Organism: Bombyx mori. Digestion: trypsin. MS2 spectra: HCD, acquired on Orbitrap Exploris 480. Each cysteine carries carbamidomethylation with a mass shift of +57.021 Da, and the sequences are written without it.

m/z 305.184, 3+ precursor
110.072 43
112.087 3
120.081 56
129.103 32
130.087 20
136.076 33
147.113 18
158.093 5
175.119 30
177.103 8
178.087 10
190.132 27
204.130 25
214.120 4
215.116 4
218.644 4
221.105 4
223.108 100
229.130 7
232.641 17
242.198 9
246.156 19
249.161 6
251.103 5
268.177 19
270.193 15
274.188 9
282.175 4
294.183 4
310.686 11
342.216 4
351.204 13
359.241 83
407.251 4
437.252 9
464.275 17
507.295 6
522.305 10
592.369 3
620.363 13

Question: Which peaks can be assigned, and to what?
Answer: immonium H = 110.072, immonium R-17 = 112.087, immonium F = 120.081, y1-18 = 129.103, y1-17 = 130.087, y1 = 147.113, b3^2+ = 204.130, GVG internal = 214.120, b4^2+ = 232.641, a2 = 242.198, b2 = 270.193, b5^2+ = 282.175, y2 = 294.183, b6^2+ = 310.686, y3 = 351.204, b3 = 407.251, b4 = 464.275, y5 = 507.295, a6 = 592.369, b6 = 620.363

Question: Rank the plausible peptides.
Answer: RLHGVGFK [0.99]

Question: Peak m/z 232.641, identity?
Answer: The ion b4^2+ accounts for m/z 232.641: the first 4 residues (RLHG), charge 2+.

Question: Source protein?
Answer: Large ribosomal subunit protein eL31 (RpL31, Q5UAQ7), residues 29 to 36.

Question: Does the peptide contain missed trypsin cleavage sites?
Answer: Total missed: 1 (after R1).

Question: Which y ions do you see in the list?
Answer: y1, y2, y3 and y5.